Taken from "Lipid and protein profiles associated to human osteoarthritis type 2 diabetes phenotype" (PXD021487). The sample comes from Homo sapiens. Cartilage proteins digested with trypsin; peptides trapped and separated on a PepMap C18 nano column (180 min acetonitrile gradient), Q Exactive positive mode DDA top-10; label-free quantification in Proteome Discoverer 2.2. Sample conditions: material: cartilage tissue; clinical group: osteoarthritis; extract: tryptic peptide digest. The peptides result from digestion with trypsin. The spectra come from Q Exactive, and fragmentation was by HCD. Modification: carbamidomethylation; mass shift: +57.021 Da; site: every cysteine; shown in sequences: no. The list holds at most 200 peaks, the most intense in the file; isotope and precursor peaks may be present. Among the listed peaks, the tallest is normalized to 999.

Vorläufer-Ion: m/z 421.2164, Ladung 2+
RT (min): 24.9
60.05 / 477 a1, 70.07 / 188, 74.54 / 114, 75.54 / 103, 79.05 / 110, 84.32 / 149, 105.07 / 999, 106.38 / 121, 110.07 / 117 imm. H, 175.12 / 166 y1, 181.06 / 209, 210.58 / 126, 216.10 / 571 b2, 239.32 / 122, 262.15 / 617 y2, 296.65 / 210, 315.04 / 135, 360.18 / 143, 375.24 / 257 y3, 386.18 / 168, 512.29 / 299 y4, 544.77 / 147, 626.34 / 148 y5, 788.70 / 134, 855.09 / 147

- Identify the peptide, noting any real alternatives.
  SQNHISR
Reliability: 99%
Also possible: nothing close

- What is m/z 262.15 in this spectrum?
  m/z 262.15 is y2: the last 2 residues (SR), charge 1+.

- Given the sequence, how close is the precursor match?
  Theory gives m/z 421.2174; the error is then -2.3 ppm.

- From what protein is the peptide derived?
  Prolargin (PRELP, P51888), residues 179 to 185.